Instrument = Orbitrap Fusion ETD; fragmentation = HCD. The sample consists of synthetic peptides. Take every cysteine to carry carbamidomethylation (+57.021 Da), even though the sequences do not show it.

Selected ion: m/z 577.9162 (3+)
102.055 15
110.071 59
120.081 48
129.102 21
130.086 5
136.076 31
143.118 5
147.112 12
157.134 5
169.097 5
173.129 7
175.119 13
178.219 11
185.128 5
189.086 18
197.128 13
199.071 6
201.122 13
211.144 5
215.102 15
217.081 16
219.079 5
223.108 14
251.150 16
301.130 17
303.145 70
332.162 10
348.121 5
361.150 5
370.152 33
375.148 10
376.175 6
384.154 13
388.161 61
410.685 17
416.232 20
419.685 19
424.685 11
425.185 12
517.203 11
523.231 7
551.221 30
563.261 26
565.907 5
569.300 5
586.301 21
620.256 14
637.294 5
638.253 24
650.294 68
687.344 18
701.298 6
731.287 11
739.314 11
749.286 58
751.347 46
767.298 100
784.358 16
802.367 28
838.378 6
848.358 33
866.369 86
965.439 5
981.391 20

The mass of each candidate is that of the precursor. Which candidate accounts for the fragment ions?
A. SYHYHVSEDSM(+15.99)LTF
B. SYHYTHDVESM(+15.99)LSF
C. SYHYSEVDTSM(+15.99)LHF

Best fit: C

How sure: 99%
Peak identities:
ion	m/z
immonium E	102.06
immonium H	110.07
immonium F	120.08
immonium Y	136.08
int. TS	189.09
int. SE-H2O	199.07
int. VD	215.10
int. SE	217.08
a2+	223.11
int. LH	251.15
int. YH	301.13
y2+	303.15
b3-H2O+	370.15
b6-H2O++	375.15
y6++	376.18
b6++	384.15
b3+	388.16
y3+	416.23
b7-H2O++	424.69
b7-H2O++ M+1	425.19
int. HYSE	517.20
a4+	523.23
b4+	551.22
y4+	563.26
y5-CH4SO+	586.30
b5-H2O+	620.26
b5+	638.25
y5+	650.29
y6-CH4SO+	687.34
b6-H2O+	749.29
y6+	751.35
b6+	767.30
y7-CH4SO+	802.37
a7+	838.38
b7-H2O+	848.36
b7+	866.37
y8+	965.44
b8+	981.39